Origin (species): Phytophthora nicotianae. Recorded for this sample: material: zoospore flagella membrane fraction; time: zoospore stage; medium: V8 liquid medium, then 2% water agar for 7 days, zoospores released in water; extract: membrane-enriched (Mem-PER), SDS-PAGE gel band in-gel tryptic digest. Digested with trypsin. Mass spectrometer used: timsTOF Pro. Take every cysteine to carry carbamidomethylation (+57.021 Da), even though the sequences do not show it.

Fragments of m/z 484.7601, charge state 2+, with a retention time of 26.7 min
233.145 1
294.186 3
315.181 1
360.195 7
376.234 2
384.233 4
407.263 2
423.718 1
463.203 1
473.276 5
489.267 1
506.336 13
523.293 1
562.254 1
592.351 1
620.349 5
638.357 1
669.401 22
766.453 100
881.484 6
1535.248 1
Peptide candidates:
  SDPYVIFK [0.99]
Mods: none
Chemical formula: C47H69N9O13
Calculated monoisotopic mass: 967.5015 Da
Bond coverage: 6 of 7
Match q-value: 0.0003
Observed mass: 967.506 Da
Fragment ions: y2 = 294.186, y3 = 407.263, y4 = 506.336, y5 = 669.401, y6 = 766.453, y7 = 881.484, b5 = 562.254, int PYV = 360.195, int PYVI = 473.276, int YVIF = 523.293, int PYVIF = 620.349